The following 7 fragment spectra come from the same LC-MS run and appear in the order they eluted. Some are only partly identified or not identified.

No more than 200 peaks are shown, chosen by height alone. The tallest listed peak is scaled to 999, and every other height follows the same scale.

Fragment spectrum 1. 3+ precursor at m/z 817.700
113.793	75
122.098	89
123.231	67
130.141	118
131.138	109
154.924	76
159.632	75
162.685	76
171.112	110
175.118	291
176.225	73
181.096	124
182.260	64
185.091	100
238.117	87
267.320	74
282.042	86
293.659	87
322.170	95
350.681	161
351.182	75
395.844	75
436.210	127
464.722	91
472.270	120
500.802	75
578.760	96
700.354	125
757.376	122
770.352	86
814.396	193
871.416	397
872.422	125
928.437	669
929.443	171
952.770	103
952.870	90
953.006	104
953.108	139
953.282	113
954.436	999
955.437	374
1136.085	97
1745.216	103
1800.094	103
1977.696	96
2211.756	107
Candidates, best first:
1. [+229.1629]-GGGAGGGGGGGGPTATTPSSSGGS[+79.9663]THR (long shot, 30%)
2. [+229.1629]-GGGAGGGGGGGGPTATTPSSS[+79.9663]GGSTHR (long shot, 20%)
3. [+229.1629]-GGGAGGGGGGGGPTATTPSS[+79.9663]SGGSTHR (long shot, 20%)
4. [+229.1629]-GGGAGGGGGGGGPTATTPSSSGGST[+79.9663]HR (long shot, 10%)
The fragments leave the site open.
Ions assigned for the leading candidate: 130.141 tag reporter | 131.138 tag reporter | 175.118 y1 | 185.091 internal PS | 472.270 b4 | 700.354 b8 | 757.376 b9 | 770.352 y8-H3PO4 | 814.396 b10 | 871.416 b11 | 872.422 b11 13C | 928.437 b12 | 929.443 b12 13C | 954.436 y10-H3PO4 | 955.437 y10-H3PO4 13C

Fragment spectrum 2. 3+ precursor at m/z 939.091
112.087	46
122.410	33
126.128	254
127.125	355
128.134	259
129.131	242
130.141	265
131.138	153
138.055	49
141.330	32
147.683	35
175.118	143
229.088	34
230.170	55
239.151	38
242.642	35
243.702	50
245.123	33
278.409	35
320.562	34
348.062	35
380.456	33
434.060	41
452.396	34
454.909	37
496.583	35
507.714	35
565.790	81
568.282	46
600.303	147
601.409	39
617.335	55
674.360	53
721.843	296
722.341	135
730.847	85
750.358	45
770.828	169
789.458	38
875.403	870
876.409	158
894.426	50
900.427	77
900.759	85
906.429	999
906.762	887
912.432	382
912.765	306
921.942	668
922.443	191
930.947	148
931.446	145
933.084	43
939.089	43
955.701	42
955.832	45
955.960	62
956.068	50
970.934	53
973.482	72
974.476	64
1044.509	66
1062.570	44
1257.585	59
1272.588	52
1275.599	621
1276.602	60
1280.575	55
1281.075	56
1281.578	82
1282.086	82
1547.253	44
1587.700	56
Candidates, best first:
1. [+229.1629]-GGAGGGSSDVRS[+79.9663]QDGSSAGGGGAGGAGGLSR (very likely, 90%)
Theoretical neutral mass: 2814.2481 Da
Ions assigned: 112.087 Imm-R-NH3 | 126.128 tag reporter | 127.125 tag reporter | 128.134 tag reporter | 129.131 tag reporter | 130.141 tag reporter | 131.138 tag reporter | 175.118 y1 | 230.170 whole tag | 245.123 y2-NH3 | 565.790 b11++ | 600.303 y7-NH3 | 617.335 y7 | 674.360 y8 | 721.843 b14-H3PO4++ | 722.341 b14-H3PO4++ 13C | 750.358 b15-H3PO4++ | 770.828 b14++ | 875.403 b9 | 876.409 b9 13C | 906.429 precursor-H3PO4+++ | 906.762 precursor-H3PO4+++ 13C | 921.942 y22-H3PO4++ | 922.443 y22-H3PO4++ 13C | 933.084 precursor-H2O+++ | 939.089 precursor+++ | 970.934 y22++ | 973.482 y13 | 1044.509 y14 | 1257.585 y17-H2O | 1275.599 y17 | 1276.602 y17 13C | 1587.700 y20-H3PO4

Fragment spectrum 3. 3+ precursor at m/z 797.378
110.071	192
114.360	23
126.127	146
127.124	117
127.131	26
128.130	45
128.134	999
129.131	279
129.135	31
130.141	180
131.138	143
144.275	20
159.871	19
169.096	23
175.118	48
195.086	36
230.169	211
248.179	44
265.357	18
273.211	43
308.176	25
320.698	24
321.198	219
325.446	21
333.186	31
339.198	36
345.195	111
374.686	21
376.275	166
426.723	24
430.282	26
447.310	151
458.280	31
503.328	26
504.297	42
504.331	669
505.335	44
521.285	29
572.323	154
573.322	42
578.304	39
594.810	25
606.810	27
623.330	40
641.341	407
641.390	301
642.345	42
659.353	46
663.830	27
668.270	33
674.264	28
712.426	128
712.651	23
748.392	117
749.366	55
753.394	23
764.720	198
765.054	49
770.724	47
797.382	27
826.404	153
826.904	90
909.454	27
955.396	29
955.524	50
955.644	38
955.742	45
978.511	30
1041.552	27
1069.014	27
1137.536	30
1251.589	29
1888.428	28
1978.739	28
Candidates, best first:
1. [+229.1629]-DLNS[+79.9663]PGGGGGGGGGGGGGTAHGAK[+229.1629] (near certain, 99%)
Theoretical neutral mass: 2389.1178 Da
Ions assigned: 110.071 Imm-H | 126.127 tag reporter | 127.124 tag reporter | 127.131 tag reporter | 128.130 tag reporter | 128.134 tag reporter | 129.131 tag reporter | 129.135 tag reporter | 130.141 tag reporter | 131.138 tag reporter | 195.086 internal HG | 230.169 whole tag | 321.198 y4++ | 345.195 b1 | 376.275 y1 | 430.282 a2 | 447.310 y2 | 458.280 b2 | 504.331 y3 | 505.335 y3 13C | 521.285 y10++ | 572.323 b3 | 573.322 b3 13C | 578.304 y12++ | 606.810 y13++ | 641.341 b4-H3PO4 | 641.390 y4 | 642.345 b4-H3PO4 13C | 663.830 y15++ | 712.426 y5 | 749.366 y18++ | 764.720 precursor-H3PO4+++ | 765.054 precursor-H3PO4+++ 13C | 826.404 y20++ | 826.904 y20++ 13C | 909.454 b8-H3PO4 | 1041.552 y10 | 1137.536 b12-H3PO4 | 1251.589 b14-H3PO4

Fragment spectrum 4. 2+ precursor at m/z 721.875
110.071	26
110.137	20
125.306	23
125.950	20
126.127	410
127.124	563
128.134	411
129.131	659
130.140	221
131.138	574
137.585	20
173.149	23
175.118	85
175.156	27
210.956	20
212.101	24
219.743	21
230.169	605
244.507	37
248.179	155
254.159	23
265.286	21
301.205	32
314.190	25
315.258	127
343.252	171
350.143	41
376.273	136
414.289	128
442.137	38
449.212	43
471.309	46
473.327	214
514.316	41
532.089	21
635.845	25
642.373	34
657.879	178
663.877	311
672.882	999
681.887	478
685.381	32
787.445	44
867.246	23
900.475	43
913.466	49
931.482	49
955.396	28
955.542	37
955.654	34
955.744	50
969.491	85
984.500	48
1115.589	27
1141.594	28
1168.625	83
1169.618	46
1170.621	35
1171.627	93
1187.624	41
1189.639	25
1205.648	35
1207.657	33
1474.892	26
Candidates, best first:
1. [+229.1629]-LAGGGGGGGSS[+79.9663]K[+229.1629] (very likely, 90%)
2. [+229.1629]-LAGGGGGGGS[+79.9663]SK[+229.1629] (long shot, 5%)
The fragments leave the site open.
Theoretical neutral mass: 1441.7332 Da
Ions assigned for the leading candidate: 126.127 tag reporter | 127.124 tag reporter | 128.134 tag reporter | 129.131 tag reporter | 130.140 tag reporter | 131.138 tag reporter | 230.169 whole tag | 315.258 a1 | 343.252 b1 | 376.273 y1 | 414.289 b2 | 471.309 b3 | 642.373 b6 | 672.882 precursor-H3PO4++ | 900.475 b10 | 931.482 y10-H3PO4 | 955.396 y9-NH3 | 969.491 b11-H3PO4

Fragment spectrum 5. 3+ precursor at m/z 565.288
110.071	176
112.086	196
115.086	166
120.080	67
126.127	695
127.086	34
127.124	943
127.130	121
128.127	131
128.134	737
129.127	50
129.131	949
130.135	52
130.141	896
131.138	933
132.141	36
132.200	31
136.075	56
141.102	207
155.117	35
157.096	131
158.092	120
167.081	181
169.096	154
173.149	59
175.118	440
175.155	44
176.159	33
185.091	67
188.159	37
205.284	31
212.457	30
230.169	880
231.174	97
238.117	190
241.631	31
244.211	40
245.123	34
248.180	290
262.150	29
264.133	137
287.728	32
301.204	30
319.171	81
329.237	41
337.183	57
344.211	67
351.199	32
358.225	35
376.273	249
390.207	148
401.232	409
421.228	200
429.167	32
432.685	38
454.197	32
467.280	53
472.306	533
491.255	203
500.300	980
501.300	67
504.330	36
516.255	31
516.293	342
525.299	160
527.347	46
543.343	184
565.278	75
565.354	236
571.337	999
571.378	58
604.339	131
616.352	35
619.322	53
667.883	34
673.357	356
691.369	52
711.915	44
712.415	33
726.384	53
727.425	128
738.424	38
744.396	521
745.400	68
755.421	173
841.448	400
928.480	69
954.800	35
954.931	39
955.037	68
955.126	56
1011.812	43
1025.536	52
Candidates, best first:
1. [+229.1629]-GGGVAPSPAS[+79.9663]LTAGSR (near certain, 99%)
Theoretical neutral mass: 1692.8399 Da
Ions assigned: 112.086 Imm-R-NH3 | 126.127 tag reporter | 127.124 tag reporter | 127.130 tag reporter | 128.127 tag reporter | 128.134 tag reporter | 129.127 tag reporter | 129.131 tag reporter | 130.135 tag reporter | 130.141 tag reporter | 131.138 tag reporter | 132.141 tag reporter 13C | 141.102 internal AP-CO | 157.096 internal GV | 158.092 y1-NH3 | 167.081 internal PS-H2O | 169.096 internal AP | 175.118 y1 | 185.091 internal PS | 230.169 whole tag | 231.174 whole tag 13C | 245.123 y2-NH3 | 262.150 y2 | 319.171 y3 | 337.183 y7-H3PO4++ | 344.211 b2 | 390.207 y4 | 401.232 b3 | 421.228 y9-H3PO4++ | 472.306 a4 | 491.255 y5 | 500.300 b4 | 501.300 b4 13C | 543.343 a5 | 571.337 b5 | 604.339 y6 | 673.357 y7-H3PO4 | 727.425 a7 | 744.396 y8-H3PO4 | 745.400 y8-H3PO4 13C | 755.421 b7 | 841.448 y9-H3PO4 | 928.480 y10-H3PO4 | 1025.536 y11-H3PO4

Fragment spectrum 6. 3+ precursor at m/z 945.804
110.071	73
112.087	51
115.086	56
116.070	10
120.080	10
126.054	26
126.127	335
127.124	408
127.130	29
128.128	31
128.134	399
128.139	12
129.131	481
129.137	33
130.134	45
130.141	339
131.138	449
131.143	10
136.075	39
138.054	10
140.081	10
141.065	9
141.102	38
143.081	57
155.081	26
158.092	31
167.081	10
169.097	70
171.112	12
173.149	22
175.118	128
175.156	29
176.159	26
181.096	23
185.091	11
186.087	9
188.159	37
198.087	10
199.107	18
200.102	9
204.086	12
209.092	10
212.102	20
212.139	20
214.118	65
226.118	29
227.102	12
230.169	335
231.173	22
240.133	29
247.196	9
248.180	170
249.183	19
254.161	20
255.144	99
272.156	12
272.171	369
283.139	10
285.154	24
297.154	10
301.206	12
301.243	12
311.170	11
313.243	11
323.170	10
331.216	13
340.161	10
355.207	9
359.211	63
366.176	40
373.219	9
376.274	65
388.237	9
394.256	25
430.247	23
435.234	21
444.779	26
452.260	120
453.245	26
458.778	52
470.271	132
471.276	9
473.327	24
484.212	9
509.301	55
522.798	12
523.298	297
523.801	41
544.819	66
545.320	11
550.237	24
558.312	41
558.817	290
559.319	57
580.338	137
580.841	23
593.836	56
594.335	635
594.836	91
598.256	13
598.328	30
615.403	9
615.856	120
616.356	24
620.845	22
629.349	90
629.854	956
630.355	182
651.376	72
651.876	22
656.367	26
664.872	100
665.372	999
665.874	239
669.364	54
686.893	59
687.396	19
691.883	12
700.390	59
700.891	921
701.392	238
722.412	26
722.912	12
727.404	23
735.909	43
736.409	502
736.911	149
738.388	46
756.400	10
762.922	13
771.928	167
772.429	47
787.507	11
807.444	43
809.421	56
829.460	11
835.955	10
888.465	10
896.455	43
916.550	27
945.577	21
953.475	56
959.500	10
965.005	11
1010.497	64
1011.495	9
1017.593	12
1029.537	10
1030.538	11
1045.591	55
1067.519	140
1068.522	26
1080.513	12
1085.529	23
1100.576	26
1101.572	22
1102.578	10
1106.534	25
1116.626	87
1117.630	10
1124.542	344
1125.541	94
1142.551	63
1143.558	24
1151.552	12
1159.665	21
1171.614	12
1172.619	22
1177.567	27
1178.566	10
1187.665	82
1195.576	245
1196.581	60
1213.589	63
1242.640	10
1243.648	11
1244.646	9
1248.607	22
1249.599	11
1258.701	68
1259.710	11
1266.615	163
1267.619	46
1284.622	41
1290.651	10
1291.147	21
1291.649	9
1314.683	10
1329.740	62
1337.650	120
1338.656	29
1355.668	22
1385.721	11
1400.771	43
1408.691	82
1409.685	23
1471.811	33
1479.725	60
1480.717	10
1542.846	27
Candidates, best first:
1. [+229.1629]-EAK[+229.1629]EEAAAAAAAAGGGGSAS[+79.9663]AQPTPR (very likely, 95%)
Theoretical neutral mass: 2834.3966 Da
Ions assigned: 112.087 Imm-R-NH3 | 115.086 internal AA-CO | 126.127 tag reporter | 127.124 tag reporter | 127.130 tag reporter | 128.128 tag reporter | 128.134 tag reporter | 128.139 tag reporter | 129.131 tag reporter | 129.137 tag reporter | 130.134 tag reporter | 130.141 tag reporter | 131.138 tag reporter | 131.143 tag reporter | 143.081 internal AA | 158.092 y1-NH3 | 171.112 internal PT-CO | 175.118 y1 | 181.096 internal PT-H2O | 186.087 internal AGG | 199.107 internal PT | 200.102 internal AQ | 214.118 internal AAA | 226.118 internal QP | 230.169 whole tag | 231.173 whole tag 13C | 254.161 y2-H2O | 255.144 y2-NH3 | 272.171 y2 | 285.154 internal AAAA | 297.154 internal AQP | 331.216 a1 | 355.207 y3-H2O | 359.211 b1 | 373.219 y3 | 394.256 b3++ | 430.247 b2 | 452.260 y4-H2O | 453.245 y4-NH3 | 458.778 b4++ | 470.271 y4 | 471.276 y4 13C | 523.298 b5++ | 523.801 b5++ 13C | 558.817 b6++ | 559.319 b6++ 13C | 594.335 b7++ | 594.836 b7++ 13C | 598.328 y5 | 620.845 b8-H2O++ | 629.854 b8++ | 630.355 b8++ 13C | 656.367 b9-H2O++ | 665.372 b9++ | 665.874 b9++ 13C | 669.364 y6 | 691.883 b10-H2O++ | 700.891 b10++ | 701.392 b10++ 13C | 727.404 b11-H2O++ | 736.409 b11++ | 736.911 b11++ 13C | 738.388 y7-H3PO4 | 762.922 b12-H2O++ | 771.928 b12++ | 772.429 b12++ 13C | 787.507 b3 | 807.444 b13++ | 809.421 y8-H3PO4 | 835.955 b14++ | 896.455 y9-H3PO4 | 916.550 b4 | 953.475 y10-H3PO4 | 965.005 b18++ | 1010.497 y11-H3PO4 | 1011.495 y11-H3PO4 13C | 1017.593 a5 | 1045.591 b5 | 1067.519 y12-H3PO4 | 1068.522 y12-H3PO4 13C | 1116.626 b6 | 1117.630 b6 13C | 1124.542 y13-H3PO4 | 1125.541 y13-H3PO4 13C | 1159.665 a7 | 1187.665 b7 | 1195.576 y14-H3PO4 | 1196.581 y14-H3PO4 13C | 1258.701 b8 | 1259.710 b8 13C | 1266.615 y15-H3PO4 | 1267.619 y15-H3PO4 13C | 1329.740 b9 | 1337.650 y16-H3PO4 | 1338.656 y16-H3PO4 13C | 1400.771 b10 | 1408.691 y17-H3PO4 | 1409.685 y17-H3PO4 13C | 1471.811 b11 | 1479.725 y18-H3PO4 | 1480.717 y18-H3PO4 13C | 1542.846 b12

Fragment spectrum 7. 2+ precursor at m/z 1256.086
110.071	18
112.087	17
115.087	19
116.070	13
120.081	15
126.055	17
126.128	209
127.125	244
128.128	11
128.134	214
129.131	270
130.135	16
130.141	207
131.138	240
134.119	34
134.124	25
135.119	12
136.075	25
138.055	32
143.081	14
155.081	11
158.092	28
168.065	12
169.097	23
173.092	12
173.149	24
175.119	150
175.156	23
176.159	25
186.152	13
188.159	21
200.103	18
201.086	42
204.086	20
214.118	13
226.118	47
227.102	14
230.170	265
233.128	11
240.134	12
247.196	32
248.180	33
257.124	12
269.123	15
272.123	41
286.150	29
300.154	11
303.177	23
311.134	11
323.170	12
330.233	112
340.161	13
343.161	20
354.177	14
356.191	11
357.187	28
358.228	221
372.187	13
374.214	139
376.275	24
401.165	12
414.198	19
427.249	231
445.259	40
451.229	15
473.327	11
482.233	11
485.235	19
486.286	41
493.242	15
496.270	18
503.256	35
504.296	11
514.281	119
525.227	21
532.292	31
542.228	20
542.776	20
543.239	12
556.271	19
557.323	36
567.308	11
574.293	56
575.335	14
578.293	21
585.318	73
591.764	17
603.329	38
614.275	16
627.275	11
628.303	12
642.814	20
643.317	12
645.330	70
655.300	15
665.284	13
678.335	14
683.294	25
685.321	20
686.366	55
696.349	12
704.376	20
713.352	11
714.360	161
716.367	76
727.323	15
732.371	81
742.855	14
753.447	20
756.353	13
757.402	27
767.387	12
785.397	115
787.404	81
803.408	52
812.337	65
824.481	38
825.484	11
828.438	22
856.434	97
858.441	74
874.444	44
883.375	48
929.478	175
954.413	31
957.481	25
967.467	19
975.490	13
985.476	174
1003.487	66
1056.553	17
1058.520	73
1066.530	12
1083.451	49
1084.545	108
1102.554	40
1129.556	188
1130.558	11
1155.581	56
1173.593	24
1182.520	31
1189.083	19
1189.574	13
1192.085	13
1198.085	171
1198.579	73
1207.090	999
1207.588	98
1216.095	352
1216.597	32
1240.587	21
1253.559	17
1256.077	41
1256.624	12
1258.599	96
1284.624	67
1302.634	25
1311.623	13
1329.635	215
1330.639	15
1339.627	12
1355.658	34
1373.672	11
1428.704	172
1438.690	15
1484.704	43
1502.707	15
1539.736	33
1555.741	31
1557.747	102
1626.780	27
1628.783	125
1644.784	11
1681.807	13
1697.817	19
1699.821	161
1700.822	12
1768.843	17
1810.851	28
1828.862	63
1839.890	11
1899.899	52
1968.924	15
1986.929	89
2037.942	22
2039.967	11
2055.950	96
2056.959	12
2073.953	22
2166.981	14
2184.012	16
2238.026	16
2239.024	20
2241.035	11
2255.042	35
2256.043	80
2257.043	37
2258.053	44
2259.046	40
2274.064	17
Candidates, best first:
1. [+229.1629]-QS[+79.9663]SAEAAEVAEAEAAAAAAEAQR (very likely, 85%)
2. [+229.1629]-QSS[+79.9663]AEAAEVAEAEAAAAAAEAQR (long shot, 10%)
The fragments leave the site open.
Theoretical neutral mass: 2510.1489 Da
Ions assigned for the leading candidate: 112.087 Imm-R-NH3 | 115.087 internal AA-CO | 126.128 tag reporter | 127.125 tag reporter | 128.128 tag reporter | 128.134 tag reporter | 129.131 tag reporter | 130.135 tag reporter | 130.141 tag reporter | 131.138 tag reporter | 143.081 internal AA | 158.092 y1-NH3 | 173.092 internal AE-CO | 175.119 y1 | 200.103 internal AQ | 201.086 internal AE | 214.118 internal AAA | 230.170 whole tag | 272.123 internal AEA | 286.150 y2-NH3 | 300.154 internal AEV | 303.177 y2 | 330.233 a1 | 343.161 internal AEAA | 357.187 y3-NH3 | 358.228 b1 | 374.214 y3 | 401.165 internal EAAE | 427.249 b2-H3PO4 | 503.256 y4 | 514.281 b3-H3PO4 | 525.227 b2 | 556.271 y12-H2O++ | 574.293 y5 | 585.318 b4-H3PO4 | 628.303 y6-NH3 | 645.330 y6 | 655.300 a4 | 665.284 b4-H2O | 683.294 b4 | 714.360 b5-H3PO4 | 716.367 y7 | 785.397 b6-H3PO4 | 787.404 y8 | 812.337 b5 | 856.434 b7-H3PO4 | 858.441 y9 | 883.375 b6 | 929.478 y10 | 954.413 b7 | 985.476 b8-H3PO4 | 1058.520 y11 | 1083.451 b8 | 1084.545 b9-H3PO4 | 1129.556 y12 | 1130.558 y12 13C | 1155.581 b10-H3PO4 | 1182.520 b9 | 1207.090 precursor-H3PO4++ | 1207.588 precursor-H3PO4++ 13C | 1240.587 y13-H2O | 1253.559 b10 | 1256.077 precursor++ | 1258.599 y13 | 1284.624 b11-H3PO4 | 1311.623 y14-H2O | 1329.635 y14 | 1330.639 y14 13C | 1355.658 b12-H3PO4 | 1428.704 y15 | 1484.704 b13-H3PO4 | 1539.736 y16-H2O | 1555.741 b14-H3PO4 | 1557.747 y16 | 1626.780 b15-H3PO4 | 1628.783 y17 | 1681.807 y18-H2O | 1697.817 b16-H3PO4 | 1699.821 y18 | 1700.822 y18 13C | 1768.843 b17-H3PO4 | 1810.851 y19-H2O | 1828.862 y19 | 1839.890 b18-H3PO4 | 1899.899 y20 | 1968.924 y21-H2O | 1986.929 y21 | 2039.967 b20-H3PO4 | 2055.950 y22-H3PO4 | 2056.959 y22-H3PO4 13C

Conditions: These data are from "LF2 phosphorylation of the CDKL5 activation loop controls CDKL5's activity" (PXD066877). The biological source of the sample is Chlamydomonas reinhardtii. Sample details: method: TMT 6-plex, Q Exactive Plus. Digestion of the proteins employed trypsin. The peptide ions were fragmented by HCD.